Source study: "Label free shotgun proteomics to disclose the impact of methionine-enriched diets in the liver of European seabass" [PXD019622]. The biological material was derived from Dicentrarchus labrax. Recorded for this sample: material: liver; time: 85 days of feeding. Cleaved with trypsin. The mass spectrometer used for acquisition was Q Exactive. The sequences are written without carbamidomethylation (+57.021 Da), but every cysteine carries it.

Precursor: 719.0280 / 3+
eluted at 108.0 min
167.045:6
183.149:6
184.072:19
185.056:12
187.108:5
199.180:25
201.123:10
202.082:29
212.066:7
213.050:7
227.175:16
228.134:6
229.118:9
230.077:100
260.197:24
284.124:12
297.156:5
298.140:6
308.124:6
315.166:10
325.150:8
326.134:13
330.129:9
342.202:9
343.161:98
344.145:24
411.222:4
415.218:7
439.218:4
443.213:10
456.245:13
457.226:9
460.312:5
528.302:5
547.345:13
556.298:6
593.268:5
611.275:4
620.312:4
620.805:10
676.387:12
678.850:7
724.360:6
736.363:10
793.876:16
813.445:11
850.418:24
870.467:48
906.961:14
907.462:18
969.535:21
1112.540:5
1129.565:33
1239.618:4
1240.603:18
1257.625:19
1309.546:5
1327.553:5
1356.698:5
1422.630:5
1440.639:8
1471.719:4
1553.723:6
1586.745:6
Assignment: NDILLDDVQCVGHESSILK (99%)
PTMs: only the fixed ones | Formula: C91H151N25O33S | Theoretical neutral mass: 2154.0627 Da | Mass error: -0.2 ppm | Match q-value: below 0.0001 | Protein match: Soluble scavenger receptor cysteine-rich domain-containing protein SSC5D (LOC127367859, A0A8C4EB76) | Location: 94-112 | Protein's organism: Dicentrarchus labrax | Neutral mass: 2154.062 Da
Identified fragments:
y2	260.197
y4	460.312
y5	547.345
y6	676.387
y7	813.445
y8	870.467
y9	969.535
y10	1129.565
y11	1257.625
y12	1356.698
y12++	678.850
y13	1471.719
y13++	736.363
y14	1586.745
y14++	793.876
y15++	850.418
y16++	906.961
b2	230.077
b3	343.161
b4	456.245
y10-NH3	1112.540
y11-H2O	1239.618
y11-NH3	1240.603
y11-H2O++	620.312
y11-NH3++	620.805
b2-H2O	212.066
b2-NH3	213.050
b3-H2O	325.150
b3-NH3	326.134
b4-NH3	439.218
a2	202.082
a3	315.166
IL-CO internal	199.180
SI internal	201.123
IL internal	227.175
VQ internal	228.134
DI internal	229.118
DDV internal	330.129
DIL internal	342.202
LDD internal	344.145
LDDV internal	443.213
LLDD internal	457.226
y16++ M+1	907.462